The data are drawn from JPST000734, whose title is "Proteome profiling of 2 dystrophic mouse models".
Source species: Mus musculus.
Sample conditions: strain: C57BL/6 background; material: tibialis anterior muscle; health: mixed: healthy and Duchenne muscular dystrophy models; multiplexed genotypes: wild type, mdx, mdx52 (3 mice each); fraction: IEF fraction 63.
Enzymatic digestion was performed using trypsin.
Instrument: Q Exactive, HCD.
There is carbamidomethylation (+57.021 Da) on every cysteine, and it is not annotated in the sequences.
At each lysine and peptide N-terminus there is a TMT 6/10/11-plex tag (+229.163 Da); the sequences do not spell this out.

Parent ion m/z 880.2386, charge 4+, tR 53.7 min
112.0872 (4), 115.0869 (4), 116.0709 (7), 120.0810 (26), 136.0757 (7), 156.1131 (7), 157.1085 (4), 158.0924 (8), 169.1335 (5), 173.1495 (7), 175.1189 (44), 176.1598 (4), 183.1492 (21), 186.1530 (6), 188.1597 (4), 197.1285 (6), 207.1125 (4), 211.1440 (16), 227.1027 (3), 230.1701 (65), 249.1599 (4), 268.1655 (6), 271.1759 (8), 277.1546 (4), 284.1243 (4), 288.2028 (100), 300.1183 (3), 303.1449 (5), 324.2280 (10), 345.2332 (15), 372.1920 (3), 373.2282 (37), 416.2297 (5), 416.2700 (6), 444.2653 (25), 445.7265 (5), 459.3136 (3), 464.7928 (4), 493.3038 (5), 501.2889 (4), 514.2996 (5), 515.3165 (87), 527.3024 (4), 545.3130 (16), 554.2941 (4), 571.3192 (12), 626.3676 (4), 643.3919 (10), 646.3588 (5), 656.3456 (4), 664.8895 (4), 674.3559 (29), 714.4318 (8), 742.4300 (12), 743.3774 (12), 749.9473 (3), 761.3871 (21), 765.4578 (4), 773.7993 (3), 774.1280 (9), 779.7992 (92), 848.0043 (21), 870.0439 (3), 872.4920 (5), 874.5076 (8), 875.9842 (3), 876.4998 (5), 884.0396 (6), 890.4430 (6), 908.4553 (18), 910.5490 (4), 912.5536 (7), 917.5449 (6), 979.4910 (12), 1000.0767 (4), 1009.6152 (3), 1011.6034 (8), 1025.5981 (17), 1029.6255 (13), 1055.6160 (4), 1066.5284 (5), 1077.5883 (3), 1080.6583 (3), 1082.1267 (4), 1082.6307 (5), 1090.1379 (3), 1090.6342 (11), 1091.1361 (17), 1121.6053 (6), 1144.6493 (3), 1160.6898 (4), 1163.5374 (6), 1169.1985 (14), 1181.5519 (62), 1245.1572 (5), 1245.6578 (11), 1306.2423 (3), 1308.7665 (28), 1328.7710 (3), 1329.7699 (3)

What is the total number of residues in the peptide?
The peptide has 28 residues.

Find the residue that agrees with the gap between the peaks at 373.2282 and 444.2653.
The distance between the peaks is 71.0371, which fits the residue mass of alanine (A), 71.0371.

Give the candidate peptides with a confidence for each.
E[+14.0157]ATESFASDPILYRPVAVALDTKGPEIR
Reliability: 0.90

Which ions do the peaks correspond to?
imm R-NH3 112.0872
imm F 120.0810
imm Y 136.0757
y(1)-H2O 157.1085
y(1)-NH3 158.0924
int(PV-CO) 169.1335
y(1) 175.1189
int(PI-CO) 183.1492
int(PV) 197.1285
int(PI) 211.1440
int(PE) 227.1027
cleaved tag 230.1701
int(PVA) 268.1655
y(2)-NH3 271.1759
y(5)-H2O²⁺ 277.1546
int(GPE) 284.1243
y(2) 288.2028
int(SDP) 300.1183
int(PIL) 324.2280
a(1) 345.2332
b(1) 373.2282
a(2) 416.2700
b(2) 444.2653
int(TK) 459.3136
y(6)²⁺ 464.7928
y(4) 514.2996
y(7)²⁺ 515.3165
b(3)-H2O 527.3024
b(3) 545.3130
y(5)-NH3 554.2941
y(5) 571.3192
int(PILYR) 643.3919
a(4) 646.3588
b(4)-H2O 656.3456
y(10)²⁺ 664.8895
b(4) 674.3559
b(5)-H2O 743.3774
y(12)²⁺ 749.9473
b(5) 761.3871
y(19)³⁺ 779.7992
y(14)²⁺ 848.0043
precursor-NH3⁴⁺ 875.9842
b(6)-H2O 890.4430
b(6) 908.4553
y(15)-NH3²⁺ 917.5449
b(7) 979.4910
y(7) 1029.6255
y(17)-NH3²⁺ 1055.6160
b(8) 1066.5284
b(26)³⁺ 1077.5883
y(8) 1144.6493
y(19)-NH3²⁺ 1160.6898
b(9)-H2O 1163.5374
y(19)²⁺ 1169.1985
b(9) 1181.5519
b(21)²⁺ 1245.1572
b(21)²⁺ isotope 1245.6578
y(10) 1328.7710
y(10) isotope 1329.7699

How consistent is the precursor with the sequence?
Theoretical m/z 880.2381; mass error +0.5 ppm.

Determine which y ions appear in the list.
y1, y2, y4, y5, y6, y7, y8, y10, y12, y14 and y19.

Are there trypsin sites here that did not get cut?
1 found, after K23.